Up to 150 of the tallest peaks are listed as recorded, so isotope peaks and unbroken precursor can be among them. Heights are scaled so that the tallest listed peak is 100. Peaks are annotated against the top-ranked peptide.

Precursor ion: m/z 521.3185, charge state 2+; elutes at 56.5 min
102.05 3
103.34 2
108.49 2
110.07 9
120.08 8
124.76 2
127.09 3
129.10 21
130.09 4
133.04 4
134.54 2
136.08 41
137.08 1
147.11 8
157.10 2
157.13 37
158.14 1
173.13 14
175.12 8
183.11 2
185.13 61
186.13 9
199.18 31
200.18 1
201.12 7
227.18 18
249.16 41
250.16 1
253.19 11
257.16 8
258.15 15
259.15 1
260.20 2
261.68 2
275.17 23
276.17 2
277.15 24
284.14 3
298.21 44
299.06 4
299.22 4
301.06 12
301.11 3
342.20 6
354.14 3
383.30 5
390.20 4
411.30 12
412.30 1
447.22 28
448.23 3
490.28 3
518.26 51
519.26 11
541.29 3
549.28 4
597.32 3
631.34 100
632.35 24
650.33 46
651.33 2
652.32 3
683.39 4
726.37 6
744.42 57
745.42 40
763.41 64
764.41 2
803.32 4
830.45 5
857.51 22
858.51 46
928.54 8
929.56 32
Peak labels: 147.11 y1, 275.17 y2, 390.20 y3, 447.22 y4, 518.26 y5, 631.34 y6, 744.42 y7, 857.51 y8, 928.54 y9, 185.13 b2, 298.21 b3, 411.30 b4, 129.10 y1-H2O, 130.09 y1-NH3, 257.16 y2-H2O, 258.15 y2-NH3, 157.13 a2, 383.30 a4, 199.18 internal-II-CO, 227.18 internal-II, 301.11 internal-GDQ, 158.14 a2 13C, 186.13 b2 13C, 200.18 internal-II-CO 13C, 276.17 y2 13C, 299.22 b3 13C, 412.30 b4 13C, 448.23 y4 13C, 519.26 y5 13C, 632.35 y6 13C, 745.42 y7 13C
ID: IAIILAGDQK (high)
Elemental formula: C47H84N12O14
Theoretical neutral mass: 1040.6230 Da
Protein: AT14090p (Mics1, Q8T8Z4)
Position in protein: 353-362
Taxon: Drosophila melanogaster
Precursor neutral mass: 1040.622 Da

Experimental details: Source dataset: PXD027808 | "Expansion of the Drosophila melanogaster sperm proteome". Organism(s): Drosophila melanogaster. Cleaved with trypsin. Recorded on Q Exactive.